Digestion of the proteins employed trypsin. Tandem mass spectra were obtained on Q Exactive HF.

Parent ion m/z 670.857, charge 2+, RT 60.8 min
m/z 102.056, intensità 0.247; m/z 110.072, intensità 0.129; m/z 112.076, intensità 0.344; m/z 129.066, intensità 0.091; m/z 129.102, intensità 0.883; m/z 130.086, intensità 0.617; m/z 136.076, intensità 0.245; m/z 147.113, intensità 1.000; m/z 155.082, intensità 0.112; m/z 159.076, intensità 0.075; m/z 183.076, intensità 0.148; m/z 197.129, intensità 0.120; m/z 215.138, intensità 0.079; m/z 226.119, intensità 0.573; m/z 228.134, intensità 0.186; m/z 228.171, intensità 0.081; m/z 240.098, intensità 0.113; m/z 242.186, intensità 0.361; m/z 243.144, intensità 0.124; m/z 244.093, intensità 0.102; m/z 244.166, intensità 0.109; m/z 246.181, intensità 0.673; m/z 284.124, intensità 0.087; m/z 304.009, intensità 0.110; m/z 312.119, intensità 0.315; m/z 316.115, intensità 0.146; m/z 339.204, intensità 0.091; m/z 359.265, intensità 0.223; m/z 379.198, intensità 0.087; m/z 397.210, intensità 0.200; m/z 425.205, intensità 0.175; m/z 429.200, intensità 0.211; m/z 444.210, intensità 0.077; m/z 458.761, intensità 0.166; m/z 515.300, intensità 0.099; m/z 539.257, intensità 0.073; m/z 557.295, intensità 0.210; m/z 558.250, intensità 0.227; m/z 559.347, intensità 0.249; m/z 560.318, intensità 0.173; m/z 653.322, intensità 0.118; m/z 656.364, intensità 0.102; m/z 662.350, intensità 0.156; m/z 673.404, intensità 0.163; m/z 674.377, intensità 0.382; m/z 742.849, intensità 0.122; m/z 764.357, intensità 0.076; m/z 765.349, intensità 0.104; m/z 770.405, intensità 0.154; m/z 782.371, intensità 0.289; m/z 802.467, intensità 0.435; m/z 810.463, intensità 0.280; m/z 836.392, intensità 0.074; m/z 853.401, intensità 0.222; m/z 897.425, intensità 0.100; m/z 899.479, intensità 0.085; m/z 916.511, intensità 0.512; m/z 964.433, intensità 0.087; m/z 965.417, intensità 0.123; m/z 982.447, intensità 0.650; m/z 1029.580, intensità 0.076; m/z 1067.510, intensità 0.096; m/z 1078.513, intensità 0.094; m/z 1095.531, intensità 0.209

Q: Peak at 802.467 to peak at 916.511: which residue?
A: A residue mass of 114.043, that of asparagine (N), matches the observed gap of 114.044.

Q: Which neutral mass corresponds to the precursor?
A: 1339.699 Da, i.e. (m/z − 1.00728) × 2.

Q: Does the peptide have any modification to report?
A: Yes. Reportable: cyclisation to pyroglutamate on the N-terminus.

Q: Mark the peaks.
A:
* 147.113 = y1 +K
* 246.181 = y2 +V
* 359.265 = y3 +I
* 559.347 = y5 +AE
* 674.377 = y6 +D
* 802.467 = y7 +K
* 916.511 = y8 +N
* 458.761 = y8^2
* 1029.580 = y9 +I
* 515.300 = y9^2
* 183.076 = b2 +(-17.03)-QA
* 312.119 = b3 +E
* 425.205 = b4 +I
* 782.371 = b7 +NKD
* 853.401 = b8 +A
* 982.447 = b9 +E
* 1095.531 = b10 +I
* 129.102 = y1-18
* 130.086 = y1-17
* 228.171 = y2-18
* 656.364 = y6-18
* 899.479 = y8-17
* 764.357 = b7-18
* 765.349 = b7-17
* 964.433 = b9-18
* 965.417 = b9-17
* 1078.513 = b10-17
* 539.257 = b10-18^2
* 155.082 = a2
* 284.124 = a3
* 397.210 = a4
* 662.350 = p-17^2
* 228.134 = IN internal
* 243.144 = NK internal
* 316.115 = DAE internal
* 429.200 = DAEI internal
* 444.210 = KDAE internal
* 102.056 = imm. E

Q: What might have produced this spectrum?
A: (-17.03)-QAEINKDAEIVK
How sure: confident, 99%

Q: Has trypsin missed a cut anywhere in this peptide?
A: 1 in total, after K6.

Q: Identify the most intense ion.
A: For m/z 147.113, the assignment is y1: the last residue (K), charge 1+.

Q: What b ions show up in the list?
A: b2, b3, b4, b7, b8, b9 and b10.